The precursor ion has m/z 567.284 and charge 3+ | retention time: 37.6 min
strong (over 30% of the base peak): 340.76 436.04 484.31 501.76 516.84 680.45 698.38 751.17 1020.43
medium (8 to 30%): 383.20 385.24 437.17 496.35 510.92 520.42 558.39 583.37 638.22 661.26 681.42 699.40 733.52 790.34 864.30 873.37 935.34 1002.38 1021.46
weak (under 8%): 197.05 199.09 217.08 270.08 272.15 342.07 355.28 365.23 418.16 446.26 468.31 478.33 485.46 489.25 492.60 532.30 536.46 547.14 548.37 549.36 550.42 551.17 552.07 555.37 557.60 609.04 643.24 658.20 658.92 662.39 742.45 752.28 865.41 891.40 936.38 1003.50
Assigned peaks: [(272.15, "y2"), (385.24, "y3"), (484.31, "y4"), (583.37, "y5"), (680.45, "y6"), (340.76, "y6^2"), (520.42, "y9^2"), (742.45, "y13^2"), (217.08, "b2"), (532.30, "b5"), (661.26, "b6"), (790.34, "b7"), (891.40, "b8"), (446.26, "b8^2"), (1020.43, "b9"), (510.92, "b9^2"), (733.52, "y13-H2O^2"), (199.09, "b2-H2O"), (643.24, "b6-H2O"), (873.37, "b8-H2O"), (1002.38, "b9-H2O"), (501.76, "b9-H2O^2"), (485.46, "y4 iso1"), (681.42, "y6 iso1"), (1003.50, "b9-H2O iso1"), (1021.46, "b9 iso1")]
Shortlist: {"SESDLEETEPVVIPR": "99%"}
Modified residues: none
Formula: C72H118N18O29
Theoretical neutral mass: 1698.8312 Da
Share of listed intensity explained: 54%
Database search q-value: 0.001
Protein: DNA topoisomerase 2-beta (TOP2B, Q02880)
Protein positions: 1342-1356
Order not fixed by the main ion series: S1-E2, S3-L5, P14-R15

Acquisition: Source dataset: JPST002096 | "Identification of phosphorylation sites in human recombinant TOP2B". The material is from Homo sapiens. The sample: strain: HEK293 (protein source); material: recombinant deubiquitinated TOP2B protein, gel band; treatment: none (ERK storage buffer); method: nano C18 LC-MS/MS, LTQ-Orbitrap Velos Pro, CID top-10. Protease used: trypsin. Ions fragmented via CID. Fragments were measured at unit resolution, so match them within 0.5 m/z.